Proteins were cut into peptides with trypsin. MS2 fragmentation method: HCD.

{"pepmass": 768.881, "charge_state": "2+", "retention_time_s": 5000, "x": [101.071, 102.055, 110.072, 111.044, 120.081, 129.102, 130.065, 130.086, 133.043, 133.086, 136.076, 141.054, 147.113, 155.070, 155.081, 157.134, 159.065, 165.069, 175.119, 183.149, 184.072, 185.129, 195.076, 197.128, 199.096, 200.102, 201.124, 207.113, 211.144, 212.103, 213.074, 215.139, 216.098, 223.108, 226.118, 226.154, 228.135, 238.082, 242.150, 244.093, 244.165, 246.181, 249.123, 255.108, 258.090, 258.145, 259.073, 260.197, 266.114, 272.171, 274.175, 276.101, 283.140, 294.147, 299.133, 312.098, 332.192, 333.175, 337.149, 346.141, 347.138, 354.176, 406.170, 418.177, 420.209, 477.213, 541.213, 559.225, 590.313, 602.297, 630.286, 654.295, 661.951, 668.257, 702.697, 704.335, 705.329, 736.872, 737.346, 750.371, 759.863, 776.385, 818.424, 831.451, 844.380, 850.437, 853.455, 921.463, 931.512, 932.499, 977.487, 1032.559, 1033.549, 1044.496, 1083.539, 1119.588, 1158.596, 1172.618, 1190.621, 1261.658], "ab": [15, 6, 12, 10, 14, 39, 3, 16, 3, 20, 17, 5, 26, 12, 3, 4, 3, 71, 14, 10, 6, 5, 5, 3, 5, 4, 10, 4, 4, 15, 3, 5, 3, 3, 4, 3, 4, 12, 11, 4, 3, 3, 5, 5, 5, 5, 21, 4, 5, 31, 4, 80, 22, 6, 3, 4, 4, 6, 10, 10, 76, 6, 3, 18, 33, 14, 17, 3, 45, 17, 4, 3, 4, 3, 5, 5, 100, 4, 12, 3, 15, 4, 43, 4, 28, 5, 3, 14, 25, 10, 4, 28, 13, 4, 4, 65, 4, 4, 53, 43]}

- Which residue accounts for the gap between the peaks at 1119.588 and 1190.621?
  Taking the difference yields 71.033, in agreement with alanine (A), residue mass 71.037.

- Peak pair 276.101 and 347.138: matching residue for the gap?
  Observed difference: 71.037. Matching residue: alanine (A). Residue mass: 71.037.

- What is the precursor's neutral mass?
  1535.747 Da, where the mass equals 2 times (m/z − 1.00728).

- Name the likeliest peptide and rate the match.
  1. M(ox)QAASTLIDGLSGEK	99%

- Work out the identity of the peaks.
  y1 +K 147.113, y3 +GE 333.175, y4 +S 420.209, y6 +GL 590.313, y8 +ID 818.424, y9 +L 931.512, y10 +T 1032.559, y11 +S 1119.588, y12 +A 1190.621, y13 +A 1261.658, b2 +M(ox)Q 276.101, b3 +A 347.138, b4 +A 418.177, y1-H2O 129.102, y1-NH3 130.086, y2-H2O 258.145, y12-H2O 1172.618, b2-CH4SO 212.103, b2-H2O 258.090, b2-NH3 259.073, b3-CH4SO 283.140, b4-CH4SO 354.176, internal-TL-H2O 197.128, internal-QA 200.102, internal-LS 201.124, internal-TL 215.139, imm. Q 101.071, imm. E 102.055

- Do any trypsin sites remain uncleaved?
  Zero missed sites.

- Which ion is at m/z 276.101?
  Peak at m/z 276.101, assigned b2: the first 2 residues (MQ), charge 1+.

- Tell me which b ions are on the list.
  b2, b3 and b4.